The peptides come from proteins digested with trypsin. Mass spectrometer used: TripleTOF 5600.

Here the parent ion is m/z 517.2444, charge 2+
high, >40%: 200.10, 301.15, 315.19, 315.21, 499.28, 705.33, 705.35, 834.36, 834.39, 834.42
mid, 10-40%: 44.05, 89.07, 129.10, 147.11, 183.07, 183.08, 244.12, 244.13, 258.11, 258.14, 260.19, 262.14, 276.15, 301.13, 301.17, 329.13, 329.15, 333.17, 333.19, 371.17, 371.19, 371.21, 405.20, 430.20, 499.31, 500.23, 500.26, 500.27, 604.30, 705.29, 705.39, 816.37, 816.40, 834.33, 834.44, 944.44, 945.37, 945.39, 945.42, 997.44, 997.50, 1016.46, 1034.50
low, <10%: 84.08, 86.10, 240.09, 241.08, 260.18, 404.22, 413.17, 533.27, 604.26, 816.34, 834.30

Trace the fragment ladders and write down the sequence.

Since the precursor at m/z 517.2444 has charge 2+, its neutral mass is 1032.474 Da.

For the y series, read from the C-terminus and start from water plus a proton (19.018):
y1 147.11: +128.09 = K
y2 276.15: +129.04 = E
y3 405.20: +129.05 = E
y4 533.27: +128.07 = Q
y5 604.30: +71.03 = A
y6 705.35: +101.05 = T
y7 834.39: +129.04 = E
Final y -> MH+: 199.09 = a gap consistent with A + Q

Reading the b ions from the N-terminus, with a proton (1.007) as the start:
b2 200.10: +199.09 = a gap consistent with A + Q
b3 329.15: +129.05 = E
b4 430.20: +101.05 = T

So far the sequence reads (199.09 Da)ETAQEEK, with masses in place of the unread parts.

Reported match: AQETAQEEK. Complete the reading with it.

199.09: AQ, 199.096 by calculation
Its calculated mass is 1032.472 Da, and the precursor gives 1032.474.

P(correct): 99%
Annotated peaks:
44.05	a(1)
84.08	immonium K-NH3
129.10	y(1)-H2O
147.11	y(1)
183.08	b(2)-NH3
200.10	b(2)
258.14	y(2)-H2O
276.15	y(2)
301.15	a(3)
329.15	b(3)
405.20	y(3)
413.17	b(4)-NH3
430.20	b(4)
533.27	y(4)
604.30	y(5)
705.35	y(6)
816.37	y(7)-H2O
834.39	y(7)
944.44	y(8)-H2O
945.42	y(8)-NH3